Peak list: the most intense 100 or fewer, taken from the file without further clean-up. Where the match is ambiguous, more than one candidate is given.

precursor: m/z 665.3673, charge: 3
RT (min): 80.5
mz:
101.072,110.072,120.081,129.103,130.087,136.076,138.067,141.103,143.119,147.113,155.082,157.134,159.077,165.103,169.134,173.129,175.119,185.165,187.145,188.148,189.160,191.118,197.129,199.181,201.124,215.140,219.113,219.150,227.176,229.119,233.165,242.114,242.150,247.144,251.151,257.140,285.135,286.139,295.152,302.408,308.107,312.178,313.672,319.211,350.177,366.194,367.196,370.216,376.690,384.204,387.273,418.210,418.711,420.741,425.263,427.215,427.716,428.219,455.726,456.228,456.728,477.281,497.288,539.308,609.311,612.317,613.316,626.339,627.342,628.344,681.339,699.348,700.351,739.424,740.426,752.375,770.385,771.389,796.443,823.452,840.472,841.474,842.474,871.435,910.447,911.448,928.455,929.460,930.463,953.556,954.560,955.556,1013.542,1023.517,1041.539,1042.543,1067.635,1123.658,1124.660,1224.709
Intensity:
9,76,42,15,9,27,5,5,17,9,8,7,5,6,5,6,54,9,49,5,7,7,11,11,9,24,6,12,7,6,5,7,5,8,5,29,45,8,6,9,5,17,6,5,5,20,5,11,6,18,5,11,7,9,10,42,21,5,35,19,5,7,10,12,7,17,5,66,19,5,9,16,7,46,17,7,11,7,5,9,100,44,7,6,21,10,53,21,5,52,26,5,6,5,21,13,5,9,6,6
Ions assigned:
- 175.12: y1
- 312.18: y2
- 425.26: y3
- 539.31: y4
- 626.34: y5
- 313.67: y5 2+
- 739.42: y6
- 370.22: y6 2+
- 840.47: y7
- 420.74: y7 2+
- 953.56: y8
- 477.28: y8 2+
- 1123.66: y10
- 1224.71: y11
- 285.14: b2
- 384.20: b3
- 497.29: b4
- 612.32: b5
- 699.35: b6
- 350.18: b6 2+
- 770.39: b7
- 871.44: b8
- 928.46: b9
- 1041.54: b10
- 295.15: y2-NH3
- 609.31: y5-NH3
- 823.45: y7-NH3
- 366.19: b3-H2O
- 681.34: b6-H2O
- 752.38: b7-H2O
- 376.69: b7-H2O 2+
- 427.22: b8-H2O 2+
- 910.45: b9-H2O
- 455.73: b9-H2O 2+
- 257.14: a2
- 1013.54: a10
- 159.08: SA internal
- 173.13: LS-CO internal
- 187.15: IT-CO internal
- 197.13: IT-H2O internal
- 199.18: II-CO internal
- 201.12: LS internal
- 215.14: IT internal
- 219.15: FV-CO internal
- 227.18: II internal
- 229.12: ID internal
- 247.14: FV internal
- 251.15: LH internal
- 110.07: H immonium
- 120.08: F immonium
- 188.15: IT-CO internal M+1
- 286.14: b2 M+1
- 367.20: b3-H2O M+1
- 427.72: b8-H2O 2+ M+1
- 428.22: b8-H2O 2+ M+2
- 456.23: b9-H2O 2+ M+1
- 456.73: b9-H2O 2+ M+2
- 613.32: b5 M+1
- 627.34: y5 M+1
- 628.34: y5 M+2
- 700.35: b6 M+1
- 740.43: y6 M+1
- 771.39: b7 M+1
- 841.47: y7 M+1
- 842.47: y7 M+2
- 911.45: b9-H2O M+1
- 929.46: b9 M+1
- 930.46: b9 M+2
- 954.56: y8 M+1
- 955.56: y8 M+2
- 1042.54: b10 M+1
- 1124.66: y10 M+1
Proposed peptide: HFVIDSATGIITLSNLHR (prob. 99%)
Mass error: +2.8 ppm; Explained intensity: 86%; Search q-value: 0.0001; Protein match: Protocadherin Fat 1 (FAT1, Q14517); Location: 2437-2454; Residues whose order the peaks leave open: H1-F2

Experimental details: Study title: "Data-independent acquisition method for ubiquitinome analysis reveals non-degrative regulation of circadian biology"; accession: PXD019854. The sample was taken from Homo sapiens. Sample details: strain: U2OS; material: cells; treatment: MG132 (proteasome inhibitor); dose: 10 µM; time: 4 h; medium: DMEM with 10% fetal bovine serum; extract: diGly (K-ε-GG) antibody enrichment; fraction: pool P2. The protein sample was treated with trypsin for digestion. Recorded with HCD fragmentation (instrument: Q Exactive).